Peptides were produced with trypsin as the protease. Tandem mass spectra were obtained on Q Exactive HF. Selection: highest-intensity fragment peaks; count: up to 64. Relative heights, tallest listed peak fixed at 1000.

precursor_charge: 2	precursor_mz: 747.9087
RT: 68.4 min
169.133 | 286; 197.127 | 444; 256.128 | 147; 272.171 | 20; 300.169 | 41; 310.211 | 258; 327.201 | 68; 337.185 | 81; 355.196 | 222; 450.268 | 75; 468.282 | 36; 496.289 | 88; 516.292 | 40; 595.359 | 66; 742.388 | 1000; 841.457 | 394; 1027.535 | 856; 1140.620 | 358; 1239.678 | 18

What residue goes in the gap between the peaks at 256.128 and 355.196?
The difference is 99.068, which corresponds to valine (V), residue mass 99.068.

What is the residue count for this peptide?
Its length is 13 residues.

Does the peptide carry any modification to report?
No, none to report.

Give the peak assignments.
742.388 y6, 1027.535 y8, 197.127 internal PV, 841.457 y7, 1140.620 y9, 169.133 internal PV-CO, 310.211 internal PVI, 355.196 b4, 256.128 b3, 496.289 internal PVIW, 337.185 b4-H2O, 450.268 b5-H2O, 327.201 a4, 595.359 internal PVIWV, 300.169 internal IW, 516.292 y4, 468.282 b5, 272.171 y2, 1239.678 y10

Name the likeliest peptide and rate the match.
SAPVIWVPEMLPR
Certainty: 99%

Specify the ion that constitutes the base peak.
For m/z 742.388, the assignment is y6: the last 6 residues (PEMLPR), charge 1+.

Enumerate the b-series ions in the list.
b3, b4 and b5.

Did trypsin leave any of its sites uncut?
None present.

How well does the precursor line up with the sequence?
Theory gives m/z 747.9105; the error is then -2.4 ppm.